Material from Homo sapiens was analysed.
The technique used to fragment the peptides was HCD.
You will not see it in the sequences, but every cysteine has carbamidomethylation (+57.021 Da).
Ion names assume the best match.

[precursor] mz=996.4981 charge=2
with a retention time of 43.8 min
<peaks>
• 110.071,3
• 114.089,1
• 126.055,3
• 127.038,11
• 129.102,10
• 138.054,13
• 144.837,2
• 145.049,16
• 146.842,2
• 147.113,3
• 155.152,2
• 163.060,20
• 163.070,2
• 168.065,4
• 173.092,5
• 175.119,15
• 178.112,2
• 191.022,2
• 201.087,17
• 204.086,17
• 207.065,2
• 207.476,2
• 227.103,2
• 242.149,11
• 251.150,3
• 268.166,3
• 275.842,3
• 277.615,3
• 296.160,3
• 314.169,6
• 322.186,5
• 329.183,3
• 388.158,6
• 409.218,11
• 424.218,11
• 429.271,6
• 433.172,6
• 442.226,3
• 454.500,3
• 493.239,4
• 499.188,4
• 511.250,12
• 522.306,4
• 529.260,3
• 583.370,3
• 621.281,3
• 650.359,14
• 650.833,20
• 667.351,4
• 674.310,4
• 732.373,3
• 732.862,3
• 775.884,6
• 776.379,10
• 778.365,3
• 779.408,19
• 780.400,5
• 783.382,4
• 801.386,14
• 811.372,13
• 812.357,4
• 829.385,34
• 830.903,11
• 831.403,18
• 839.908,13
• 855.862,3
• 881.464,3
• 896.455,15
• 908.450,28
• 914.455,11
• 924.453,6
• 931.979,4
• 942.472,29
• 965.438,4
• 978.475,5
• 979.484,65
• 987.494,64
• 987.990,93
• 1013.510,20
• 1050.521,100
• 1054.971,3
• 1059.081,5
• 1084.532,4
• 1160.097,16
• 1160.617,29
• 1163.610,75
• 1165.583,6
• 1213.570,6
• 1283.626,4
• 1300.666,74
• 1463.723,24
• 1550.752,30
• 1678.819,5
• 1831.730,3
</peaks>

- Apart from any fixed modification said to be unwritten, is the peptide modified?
  Yes. Reportable: deamidation on Q1.

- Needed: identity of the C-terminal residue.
  The residue is arginine (R).

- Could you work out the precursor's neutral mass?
  Applying (m/z − 1.00728) × 2 yields 1990.982 Da.

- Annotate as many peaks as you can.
  * 175.119 = y1
* 322.186 = y2
* 409.218 = y3
* 522.306 = y4
* 650.359 = y5
* 779.408 = y6
* 908.450 = y7
* 979.484 = y8
* 1050.521 = y9
* 1163.610 = y10
* 1300.666 = y11
* 650.833 = y11^2
* 1463.723 = y12
* 732.373 = y12^2
* 1550.752 = y13
* 775.884 = y13^2
* 1678.819 = y14
* 839.908 = y14^2
* 896.455 = y15^2
* 931.979 = y16^2
* 201.087 = b2
* 314.169 = b3
* 442.226 = b4
* 529.260 = b5
* 829.385 = b7
* 942.472 = b8
* 1013.510 = b9
* 1084.532 = b10
* 1213.570 = b11
* 1283.626 = y11-NH3
* 830.903 = y14-H2O^2
* 831.403 = y14-NH3^2
* 296.160 = b3-H2O
* 424.218 = b4-H2O
* 511.250 = b5-H2O
* 674.310 = b6-H2O
* 811.372 = b7-H2O
* 812.357 = b7-NH3
* 924.453 = b8-H2O
* 783.382 = b14-H2O^2
* 173.092 = a2
* 801.386 = a7
* 987.494 = parent-H2O^2
* 987.990 = parent-NH3^2
* 242.149 = internal LQ
* 251.150 = internal HL
* 329.183 = internal LQS
* 110.071 = immonium H
* 776.379 = y13^2 13C

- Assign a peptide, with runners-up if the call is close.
  - Q[Deamidated]ALQSYHLAAEEQLSFR - 0.99

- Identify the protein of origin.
  T-cell surface glycoprotein CD1e, membrane-associated (CD1E, P15812), residues 22 to 38.

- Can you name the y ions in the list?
  y1, y2, y3, y4, y5, y6, y7, y8, y9, y10, y11, y12, y13, y14, y15 and y16.

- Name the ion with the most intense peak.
  The ion y9 gives the peak at m/z 1050.521; it corresponds to the last 9 residues (AAEEQLSFR), charge 1+.